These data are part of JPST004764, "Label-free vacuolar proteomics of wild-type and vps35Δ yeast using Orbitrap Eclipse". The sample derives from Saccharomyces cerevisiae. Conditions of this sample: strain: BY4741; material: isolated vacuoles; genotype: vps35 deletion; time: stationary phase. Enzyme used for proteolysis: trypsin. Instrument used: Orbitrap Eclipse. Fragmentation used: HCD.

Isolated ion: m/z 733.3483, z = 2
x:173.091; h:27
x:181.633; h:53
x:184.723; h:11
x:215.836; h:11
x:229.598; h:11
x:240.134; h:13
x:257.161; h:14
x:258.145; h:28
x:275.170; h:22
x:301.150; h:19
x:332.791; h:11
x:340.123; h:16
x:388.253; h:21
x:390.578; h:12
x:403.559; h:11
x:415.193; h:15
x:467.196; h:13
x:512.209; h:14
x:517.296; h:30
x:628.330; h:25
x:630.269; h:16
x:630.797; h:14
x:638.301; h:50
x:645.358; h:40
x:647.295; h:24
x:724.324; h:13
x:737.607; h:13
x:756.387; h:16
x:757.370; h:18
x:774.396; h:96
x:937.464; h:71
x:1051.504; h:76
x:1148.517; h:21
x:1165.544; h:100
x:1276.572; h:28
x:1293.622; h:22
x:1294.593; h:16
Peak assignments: y(2) (275.170), y(3) (388.253), y(4) (517.296), y(5) (645.358), y(6) (774.396), y(7) (937.464), y(8) (1051.504), y(9) (1165.544), y(10) (1293.622), y(10) 2+ (647.295), b(2) (173.091), b(3) (301.150), b(4) (415.193), y(2)-H2O (257.161), y(2)-NH3 (258.145), y(5)-NH3 (628.330), y(6)-H2O (756.387), y(6)-NH3 (757.370), y(9)-NH3 (1148.517), y(10)-NH3 (1276.572), y(10)-H2O 2+ (638.301), b(5)-NH3 (512.209)
Rank 1: TAQNNYEQELQK
How sure: 0.99
Modified residues: none | Molecular formula: C61H96N18O24 | Monoisotopic mass: 1464.6845 Da | Mass error: -1.7 ppm | Bond coverage: 9 of 11 | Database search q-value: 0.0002 | Source protein: Protein MLP1 (MLP1, Q02455) | Organism: Saccharomyces cerevisiae | Termini: one end was not made by the enzyme